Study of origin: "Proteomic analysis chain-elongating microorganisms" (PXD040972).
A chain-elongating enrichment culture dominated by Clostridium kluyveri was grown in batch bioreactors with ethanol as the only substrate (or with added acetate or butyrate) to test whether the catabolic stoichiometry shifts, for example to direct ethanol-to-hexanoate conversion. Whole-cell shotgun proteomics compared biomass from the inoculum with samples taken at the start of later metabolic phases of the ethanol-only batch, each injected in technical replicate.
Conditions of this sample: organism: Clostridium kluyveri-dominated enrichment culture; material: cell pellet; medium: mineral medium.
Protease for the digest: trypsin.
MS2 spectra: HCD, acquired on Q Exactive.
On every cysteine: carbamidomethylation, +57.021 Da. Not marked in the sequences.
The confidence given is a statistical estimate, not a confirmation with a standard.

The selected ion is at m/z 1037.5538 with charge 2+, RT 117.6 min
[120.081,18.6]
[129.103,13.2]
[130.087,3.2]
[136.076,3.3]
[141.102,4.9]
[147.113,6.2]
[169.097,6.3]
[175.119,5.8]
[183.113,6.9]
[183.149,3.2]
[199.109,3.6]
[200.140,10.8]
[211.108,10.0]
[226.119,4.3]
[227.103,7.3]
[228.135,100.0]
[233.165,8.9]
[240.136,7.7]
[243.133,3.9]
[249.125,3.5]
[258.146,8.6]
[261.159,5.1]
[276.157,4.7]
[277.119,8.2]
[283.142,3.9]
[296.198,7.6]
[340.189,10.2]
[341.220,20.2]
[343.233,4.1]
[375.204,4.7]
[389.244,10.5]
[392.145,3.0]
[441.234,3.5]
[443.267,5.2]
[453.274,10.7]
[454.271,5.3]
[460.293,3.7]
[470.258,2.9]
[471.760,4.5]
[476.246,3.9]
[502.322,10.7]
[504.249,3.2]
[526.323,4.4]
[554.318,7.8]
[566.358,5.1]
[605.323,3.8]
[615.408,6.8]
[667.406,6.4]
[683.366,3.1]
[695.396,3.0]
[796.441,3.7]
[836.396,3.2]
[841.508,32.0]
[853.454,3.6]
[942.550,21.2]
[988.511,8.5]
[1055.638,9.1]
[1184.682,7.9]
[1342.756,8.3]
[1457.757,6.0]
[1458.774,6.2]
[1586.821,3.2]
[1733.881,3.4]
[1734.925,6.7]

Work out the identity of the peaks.
m/z 228.135: b2
m/z 841.508: y7
m/z 942.550: y8
m/z 341.220: b3
m/z 120.081: F immonium
m/z 129.103: y1-H2O
m/z 200.140: a2
m/z 453.274: PELL internal
m/z 502.322: y4
m/z 389.244: y3
m/z 340.189: PEL internal
m/z 211.108: b2-NH3
m/z 1055.638: y9
m/z 233.165: IF-CO internal
m/z 258.146: y2-H2O
m/z 1342.756: y12
m/z 277.119: FE internal
m/z 1184.682: y10
m/z 227.103: PE internal
m/z 615.408: y5
m/z 147.113: y1
m/z 1457.757: y13
m/z 566.358: PELLI internal
m/z 261.159: IF internal
m/z 276.157: y2
m/z 375.204: NIF internal
m/z 243.133: EI internal
m/z 199.109: TP internal
m/z 249.125: FE-CO internal
m/z 441.234: EITP internal
m/z 1733.881: y15
m/z 504.249: NIFE internal
m/z 130.087: y1-NH3
m/z 1586.821: y14
m/z 695.396: PELLIE internal
m/z 392.145: FED internal

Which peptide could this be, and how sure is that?
LNIFEDGTEITPELLIEK
Estimated confidence: 99%